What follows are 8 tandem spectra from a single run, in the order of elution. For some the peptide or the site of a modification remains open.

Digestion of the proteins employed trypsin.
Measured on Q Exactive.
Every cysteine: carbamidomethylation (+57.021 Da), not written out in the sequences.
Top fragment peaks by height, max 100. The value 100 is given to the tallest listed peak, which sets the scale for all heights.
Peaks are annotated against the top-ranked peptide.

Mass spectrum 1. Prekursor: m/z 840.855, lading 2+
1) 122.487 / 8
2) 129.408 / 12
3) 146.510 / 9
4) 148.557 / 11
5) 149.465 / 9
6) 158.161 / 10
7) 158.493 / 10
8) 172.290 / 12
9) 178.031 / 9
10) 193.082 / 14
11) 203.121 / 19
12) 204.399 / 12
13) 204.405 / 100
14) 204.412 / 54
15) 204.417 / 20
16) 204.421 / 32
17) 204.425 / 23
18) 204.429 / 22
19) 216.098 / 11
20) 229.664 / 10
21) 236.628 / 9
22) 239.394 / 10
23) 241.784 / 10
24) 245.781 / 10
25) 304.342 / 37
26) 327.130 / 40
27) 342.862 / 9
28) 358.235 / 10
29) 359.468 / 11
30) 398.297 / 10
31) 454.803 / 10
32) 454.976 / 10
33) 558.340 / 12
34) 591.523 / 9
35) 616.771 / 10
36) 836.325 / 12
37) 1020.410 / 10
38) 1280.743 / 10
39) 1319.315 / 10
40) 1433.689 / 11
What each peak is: [(193.082, "y2 +SS"), (836.325, "y8"), (1020.410, "y10 +PS"), (203.121, "a2")]
Candidates, best first:
* MVSQTNPSPNDSTESS (0.60)
* none of these (0.40)

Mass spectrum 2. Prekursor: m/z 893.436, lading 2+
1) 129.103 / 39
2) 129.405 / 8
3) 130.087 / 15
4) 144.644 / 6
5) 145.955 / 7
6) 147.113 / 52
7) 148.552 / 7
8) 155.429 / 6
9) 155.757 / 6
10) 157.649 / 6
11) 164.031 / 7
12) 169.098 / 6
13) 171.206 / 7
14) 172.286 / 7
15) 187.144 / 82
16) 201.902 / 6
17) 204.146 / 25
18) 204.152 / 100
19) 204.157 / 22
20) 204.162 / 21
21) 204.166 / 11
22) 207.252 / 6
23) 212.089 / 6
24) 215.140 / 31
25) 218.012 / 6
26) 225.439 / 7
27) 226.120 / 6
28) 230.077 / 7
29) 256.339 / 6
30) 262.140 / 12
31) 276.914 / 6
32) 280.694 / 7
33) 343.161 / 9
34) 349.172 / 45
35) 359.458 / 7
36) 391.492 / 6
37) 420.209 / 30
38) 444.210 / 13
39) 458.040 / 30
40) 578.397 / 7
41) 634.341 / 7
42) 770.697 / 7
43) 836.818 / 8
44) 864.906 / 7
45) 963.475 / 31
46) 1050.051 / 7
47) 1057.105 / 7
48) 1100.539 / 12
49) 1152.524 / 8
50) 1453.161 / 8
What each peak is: -
Candidates, best first: not identified

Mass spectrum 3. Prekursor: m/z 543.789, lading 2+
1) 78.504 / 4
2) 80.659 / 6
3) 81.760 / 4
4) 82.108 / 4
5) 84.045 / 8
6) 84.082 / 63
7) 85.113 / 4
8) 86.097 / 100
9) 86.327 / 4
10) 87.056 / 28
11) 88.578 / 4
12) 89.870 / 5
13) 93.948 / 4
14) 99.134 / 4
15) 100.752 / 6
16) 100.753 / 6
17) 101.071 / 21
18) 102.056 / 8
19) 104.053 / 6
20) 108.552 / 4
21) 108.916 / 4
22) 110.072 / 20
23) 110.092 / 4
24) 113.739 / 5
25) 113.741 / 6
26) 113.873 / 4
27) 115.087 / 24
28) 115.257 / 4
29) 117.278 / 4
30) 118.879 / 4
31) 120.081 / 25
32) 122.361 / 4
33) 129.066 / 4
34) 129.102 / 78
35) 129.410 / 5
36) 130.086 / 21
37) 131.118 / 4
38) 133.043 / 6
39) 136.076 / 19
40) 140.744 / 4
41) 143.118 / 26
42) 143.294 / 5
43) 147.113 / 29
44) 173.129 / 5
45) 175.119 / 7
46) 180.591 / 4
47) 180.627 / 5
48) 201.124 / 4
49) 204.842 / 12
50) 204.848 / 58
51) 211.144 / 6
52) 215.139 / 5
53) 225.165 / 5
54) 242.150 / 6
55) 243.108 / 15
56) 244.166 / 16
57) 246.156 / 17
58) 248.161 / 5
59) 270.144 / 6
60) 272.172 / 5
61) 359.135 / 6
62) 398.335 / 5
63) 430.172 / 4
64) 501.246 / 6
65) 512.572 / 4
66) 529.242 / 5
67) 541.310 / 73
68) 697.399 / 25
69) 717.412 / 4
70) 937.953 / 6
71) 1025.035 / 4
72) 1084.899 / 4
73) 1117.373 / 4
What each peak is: [(175.119, "y1 +R"), (272.172, "y2 +P"), (541.310, "y5 +PAT"), (697.399, "y7 +GV"), (129.066, "b2 +AG"), (243.108, "b3 +N"), (430.172, "b5-NH3"), (529.242, "b6-NH3"), (101.071, "a2"), (87.056, "immonium N"), (120.081, "immonium F")]
Candidates, best first:
* AGNFGVPATPR (0.75)
* none of these (0.25)

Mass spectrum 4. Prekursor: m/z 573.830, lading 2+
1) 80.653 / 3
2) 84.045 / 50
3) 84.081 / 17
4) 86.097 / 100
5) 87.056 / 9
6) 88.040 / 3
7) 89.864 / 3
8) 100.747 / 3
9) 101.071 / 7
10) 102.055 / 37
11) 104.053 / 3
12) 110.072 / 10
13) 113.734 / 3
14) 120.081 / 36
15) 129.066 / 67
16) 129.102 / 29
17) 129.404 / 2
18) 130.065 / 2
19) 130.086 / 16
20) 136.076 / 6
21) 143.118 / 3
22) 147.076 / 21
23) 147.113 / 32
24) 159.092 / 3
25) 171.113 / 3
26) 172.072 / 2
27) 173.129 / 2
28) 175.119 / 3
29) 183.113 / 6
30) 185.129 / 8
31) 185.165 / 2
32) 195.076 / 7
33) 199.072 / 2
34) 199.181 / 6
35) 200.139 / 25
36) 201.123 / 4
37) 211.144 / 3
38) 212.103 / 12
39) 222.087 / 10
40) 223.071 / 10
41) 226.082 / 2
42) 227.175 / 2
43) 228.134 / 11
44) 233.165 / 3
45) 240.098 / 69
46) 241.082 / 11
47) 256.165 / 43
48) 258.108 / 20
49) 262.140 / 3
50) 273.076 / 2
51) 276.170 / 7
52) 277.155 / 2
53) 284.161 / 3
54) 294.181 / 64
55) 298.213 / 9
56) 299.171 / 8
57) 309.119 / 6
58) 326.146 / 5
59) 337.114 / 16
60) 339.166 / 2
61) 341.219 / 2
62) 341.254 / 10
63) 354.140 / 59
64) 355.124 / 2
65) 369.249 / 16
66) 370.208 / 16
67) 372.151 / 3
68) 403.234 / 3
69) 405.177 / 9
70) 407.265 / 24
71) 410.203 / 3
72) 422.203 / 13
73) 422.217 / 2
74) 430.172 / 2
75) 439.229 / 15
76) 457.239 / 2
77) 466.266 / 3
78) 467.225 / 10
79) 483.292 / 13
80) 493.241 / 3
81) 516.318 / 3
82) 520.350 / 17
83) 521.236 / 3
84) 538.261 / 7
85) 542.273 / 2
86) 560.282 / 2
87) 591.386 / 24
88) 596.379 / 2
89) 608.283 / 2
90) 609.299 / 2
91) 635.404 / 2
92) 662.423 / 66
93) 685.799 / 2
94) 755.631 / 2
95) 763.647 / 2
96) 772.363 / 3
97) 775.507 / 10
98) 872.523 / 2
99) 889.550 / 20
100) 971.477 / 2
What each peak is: [(147.113, "y1 +K"), (294.181, "y2 +F"), (407.265, "y3 +L"), (370.208, "b3 +QQL"), (483.292, "b4 +L"), (129.102, "y1-H2O"), (130.086, "y1-NH3"), (276.170, "y2-H2O"), (277.155, "y2-NH3"), (872.523, "y8-H2O"), (240.098, "b2-NH3"), (466.266, "b4-NH3"), (101.071, "a1"), (258.108, "internal AEG"), (298.213, "internal LLA"), (84.045, "immonium E-H2O"), (84.081, "immonium K-NH3"), (86.097, "immonium L/I"), (102.055, "immonium E"), (120.081, "immonium F")]
Candidates, best first:
* QQLLAEGLFK (0.45)
* none of these (0.55)

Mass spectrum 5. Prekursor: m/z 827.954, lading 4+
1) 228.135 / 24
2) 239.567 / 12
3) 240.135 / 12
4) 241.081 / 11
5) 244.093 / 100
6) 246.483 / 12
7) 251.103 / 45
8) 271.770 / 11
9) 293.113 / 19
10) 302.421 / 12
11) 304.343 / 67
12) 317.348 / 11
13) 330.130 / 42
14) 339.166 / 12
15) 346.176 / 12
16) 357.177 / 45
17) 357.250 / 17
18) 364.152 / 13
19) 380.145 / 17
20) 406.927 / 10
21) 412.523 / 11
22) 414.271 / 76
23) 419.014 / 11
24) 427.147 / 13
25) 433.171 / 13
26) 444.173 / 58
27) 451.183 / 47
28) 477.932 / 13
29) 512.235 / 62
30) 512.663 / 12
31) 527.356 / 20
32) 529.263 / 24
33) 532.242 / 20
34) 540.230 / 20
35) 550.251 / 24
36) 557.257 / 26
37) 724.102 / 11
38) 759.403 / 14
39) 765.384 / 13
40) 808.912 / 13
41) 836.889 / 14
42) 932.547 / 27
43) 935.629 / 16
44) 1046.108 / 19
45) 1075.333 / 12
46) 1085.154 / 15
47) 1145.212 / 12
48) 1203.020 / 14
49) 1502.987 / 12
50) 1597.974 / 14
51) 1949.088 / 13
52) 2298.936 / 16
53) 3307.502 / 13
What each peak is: [(357.250, "y3 +PLK"), (414.271, "y4 +G"), (527.356, "y5 +L"), (935.629, "y9"), (330.130, "b3 +AEE"), (444.173, "b4 +N"), (557.257, "b5 +I"), (427.147, "b4-NH3"), (540.230, "b5-NH3"), (529.263, "a5"), (339.166, "internal ENI-H2O"), (357.177, "internal ENI"), (364.152, "internal YEA"), (380.145, "internal SYE"), (451.183, "internal SYEA")]
Candidates, best first:
* AEENILSYEAVVQHELQYTRPVIVLGPLK (0.90)

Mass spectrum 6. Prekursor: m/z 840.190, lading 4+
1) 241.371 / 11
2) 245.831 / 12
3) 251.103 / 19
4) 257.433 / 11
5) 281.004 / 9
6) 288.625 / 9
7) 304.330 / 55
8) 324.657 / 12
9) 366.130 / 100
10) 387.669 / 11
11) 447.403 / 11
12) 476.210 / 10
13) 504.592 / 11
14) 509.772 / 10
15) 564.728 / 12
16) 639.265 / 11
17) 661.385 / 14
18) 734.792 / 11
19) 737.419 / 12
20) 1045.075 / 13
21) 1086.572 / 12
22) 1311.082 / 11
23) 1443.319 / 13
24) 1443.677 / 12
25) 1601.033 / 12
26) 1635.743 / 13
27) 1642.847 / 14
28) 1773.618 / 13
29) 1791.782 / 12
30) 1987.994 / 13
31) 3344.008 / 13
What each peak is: -
Candidates, best first: no confident match

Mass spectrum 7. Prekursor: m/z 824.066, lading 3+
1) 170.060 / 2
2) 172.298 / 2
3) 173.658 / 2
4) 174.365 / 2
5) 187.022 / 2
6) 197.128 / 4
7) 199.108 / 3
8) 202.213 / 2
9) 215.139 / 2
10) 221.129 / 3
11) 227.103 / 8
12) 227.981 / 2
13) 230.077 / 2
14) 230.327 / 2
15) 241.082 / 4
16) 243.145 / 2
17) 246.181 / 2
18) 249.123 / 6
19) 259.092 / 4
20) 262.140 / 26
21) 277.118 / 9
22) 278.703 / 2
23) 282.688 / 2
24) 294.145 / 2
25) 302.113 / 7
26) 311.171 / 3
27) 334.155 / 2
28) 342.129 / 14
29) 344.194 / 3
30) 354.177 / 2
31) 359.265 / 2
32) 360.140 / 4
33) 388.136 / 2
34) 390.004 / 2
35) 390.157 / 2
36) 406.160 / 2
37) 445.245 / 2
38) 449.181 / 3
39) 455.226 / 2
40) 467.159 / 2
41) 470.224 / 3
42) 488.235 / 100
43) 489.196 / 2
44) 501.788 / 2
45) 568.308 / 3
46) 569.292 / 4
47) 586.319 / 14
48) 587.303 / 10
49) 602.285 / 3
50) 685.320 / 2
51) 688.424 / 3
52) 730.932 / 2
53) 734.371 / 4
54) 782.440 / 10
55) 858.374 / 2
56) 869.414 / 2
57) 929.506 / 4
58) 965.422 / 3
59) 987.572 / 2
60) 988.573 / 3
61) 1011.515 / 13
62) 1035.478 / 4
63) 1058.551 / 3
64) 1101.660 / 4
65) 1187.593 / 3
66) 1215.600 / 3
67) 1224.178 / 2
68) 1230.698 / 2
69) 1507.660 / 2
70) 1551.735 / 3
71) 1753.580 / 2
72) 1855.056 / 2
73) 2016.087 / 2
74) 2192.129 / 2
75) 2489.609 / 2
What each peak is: -
Candidates, best first: no reliable match

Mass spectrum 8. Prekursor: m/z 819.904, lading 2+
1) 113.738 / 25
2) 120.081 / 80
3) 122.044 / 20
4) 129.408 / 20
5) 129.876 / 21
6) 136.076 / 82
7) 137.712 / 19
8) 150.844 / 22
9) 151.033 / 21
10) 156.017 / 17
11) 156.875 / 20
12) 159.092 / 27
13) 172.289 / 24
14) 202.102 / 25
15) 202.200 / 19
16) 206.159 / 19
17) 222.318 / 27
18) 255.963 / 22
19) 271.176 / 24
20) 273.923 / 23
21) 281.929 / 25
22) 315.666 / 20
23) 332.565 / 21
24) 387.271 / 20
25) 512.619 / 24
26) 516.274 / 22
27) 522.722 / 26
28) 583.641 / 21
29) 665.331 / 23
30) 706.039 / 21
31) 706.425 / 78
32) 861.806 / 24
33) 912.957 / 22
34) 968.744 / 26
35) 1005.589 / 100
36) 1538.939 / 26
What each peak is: -
Candidates, best first: none found